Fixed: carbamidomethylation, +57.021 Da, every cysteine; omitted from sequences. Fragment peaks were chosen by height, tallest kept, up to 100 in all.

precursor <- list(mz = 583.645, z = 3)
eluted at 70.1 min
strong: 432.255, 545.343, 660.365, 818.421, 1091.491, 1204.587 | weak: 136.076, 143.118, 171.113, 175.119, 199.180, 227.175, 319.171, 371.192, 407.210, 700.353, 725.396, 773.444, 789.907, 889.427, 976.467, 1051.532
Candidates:
  IGEEIRDYLDILGSR (99%)
PTMs: none; Chemical formula: C76H125N21O26; Monoisotopic mass: 1747.9105 Da; Explained intensity: 89%; Stretches of unproven order: E4-R6, G13-S14
Matched peaks:
mz,ion
136.076,imm(Y)
143.118,a2
171.113,b2
175.119,y1
199.180,int(IL-28)
227.175,int(IL)
319.171,y3
407.210,b7^2
432.255,y4
545.343,y5
660.365,y6
725.396,y12^2
773.444,y7
789.907,y13^2
818.421,y14^2
976.467,b8
1051.532,y9
1204.587,b10

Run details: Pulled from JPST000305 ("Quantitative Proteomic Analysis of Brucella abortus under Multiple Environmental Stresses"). The sample was obtained from Brucella abortus. Cells were washed, sonicated in lysis buffer, then proteins were reduced, alkylated and trypsin-digested in solution. Nano-LC C18, 195 min gradient, Q Exactive HF, data-dependent top-15 HCD, label-free quantification with Proteome Discoverer/SEQUEST. Digestion enzyme: trypsin.